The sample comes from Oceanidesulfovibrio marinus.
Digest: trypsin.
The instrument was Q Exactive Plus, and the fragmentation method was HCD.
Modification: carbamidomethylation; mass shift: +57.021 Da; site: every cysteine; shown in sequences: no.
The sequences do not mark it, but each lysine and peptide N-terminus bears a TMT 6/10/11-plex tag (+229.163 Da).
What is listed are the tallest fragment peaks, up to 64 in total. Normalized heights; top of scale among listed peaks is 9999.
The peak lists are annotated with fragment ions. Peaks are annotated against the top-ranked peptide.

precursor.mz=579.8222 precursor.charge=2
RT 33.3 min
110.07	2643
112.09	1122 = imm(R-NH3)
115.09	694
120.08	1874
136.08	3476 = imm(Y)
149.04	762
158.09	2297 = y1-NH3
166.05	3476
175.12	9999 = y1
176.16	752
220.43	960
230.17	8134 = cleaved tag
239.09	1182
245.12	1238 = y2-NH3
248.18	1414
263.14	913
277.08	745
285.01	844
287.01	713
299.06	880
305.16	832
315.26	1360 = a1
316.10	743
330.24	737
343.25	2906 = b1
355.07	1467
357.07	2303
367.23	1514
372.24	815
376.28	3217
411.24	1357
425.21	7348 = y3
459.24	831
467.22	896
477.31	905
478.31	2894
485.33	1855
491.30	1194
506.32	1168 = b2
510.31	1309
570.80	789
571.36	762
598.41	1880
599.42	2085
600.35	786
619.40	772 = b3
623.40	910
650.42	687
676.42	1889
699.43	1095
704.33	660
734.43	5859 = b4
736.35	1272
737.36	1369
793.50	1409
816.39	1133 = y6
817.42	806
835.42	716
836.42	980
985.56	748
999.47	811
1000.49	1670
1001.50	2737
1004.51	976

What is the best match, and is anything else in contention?
LYLDYSR - 0.90